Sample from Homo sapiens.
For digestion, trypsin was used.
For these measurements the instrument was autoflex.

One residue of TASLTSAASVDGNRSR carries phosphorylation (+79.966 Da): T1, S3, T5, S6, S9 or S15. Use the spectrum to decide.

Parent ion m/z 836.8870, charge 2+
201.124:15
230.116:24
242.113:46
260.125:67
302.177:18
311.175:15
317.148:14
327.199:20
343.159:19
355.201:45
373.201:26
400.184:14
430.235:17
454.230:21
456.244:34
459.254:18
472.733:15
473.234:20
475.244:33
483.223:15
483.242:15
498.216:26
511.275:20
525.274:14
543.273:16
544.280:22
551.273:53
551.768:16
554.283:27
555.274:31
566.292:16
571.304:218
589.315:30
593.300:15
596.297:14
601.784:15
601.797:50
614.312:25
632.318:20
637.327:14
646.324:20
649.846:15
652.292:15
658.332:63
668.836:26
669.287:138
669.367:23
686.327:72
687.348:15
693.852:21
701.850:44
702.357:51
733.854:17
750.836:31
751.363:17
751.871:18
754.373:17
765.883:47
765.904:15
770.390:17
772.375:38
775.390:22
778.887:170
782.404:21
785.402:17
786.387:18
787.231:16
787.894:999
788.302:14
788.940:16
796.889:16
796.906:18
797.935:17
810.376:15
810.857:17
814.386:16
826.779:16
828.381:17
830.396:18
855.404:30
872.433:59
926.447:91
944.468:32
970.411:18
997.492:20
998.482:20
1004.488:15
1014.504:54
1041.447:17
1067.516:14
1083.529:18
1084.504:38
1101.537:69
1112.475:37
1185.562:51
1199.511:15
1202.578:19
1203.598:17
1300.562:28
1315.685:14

y3 at 498.216, y5 at 669.287 and b11 at 1004.488 can be matched with the modification on S15, but not with it on S9. y3 at 498.216, y5 at 669.287 and y10 at 1112.475 can be explained by S15 but not by S6. y3 at 498.216, y5 at 669.287 and y10 at 1112.475 can be explained by S15 but not by T5. The residue carrying it is S15: TASLTSAASVDGNRS[Phospho]R.

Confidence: 0.99
Peak assignments: 201.12: internal SL, 242.11: b3-H2O, 260.13: b3, 355.20: b4-H2O, 373.20: b4, 456.24: b5-H2O, 498.22: y3, 543.27: b6-H2O, 551.27: y11-H3PO4^2, 571.30: y5-H3PO4, 601.80: y12-H3PO4^2, 614.31: b7-H2O, 632.32: b7, 658.33: y13-H3PO4^2, 669.29: y5, 686.33: y6-H3PO4, 701.85: y14-H3PO4^2, 702.36: y14-H3PO4^2 13C, 750.84: y14^2, 772.38: b9-H2O, 785.40: y7-H3PO4, 787.89: precursor-H3PO4^2, 828.38: precursor-NH3^2, 872.43: y8-H3PO4, 970.41: y8, 1004.49: b11, 1014.50: y10-H3PO4, 1041.45: y9, 1101.54: y11-H3PO4, 1112.48: y10, 1199.51: y11, 1202.58: y12-H3PO4, 1300.56: y12, 1315.69: y13-H3PO4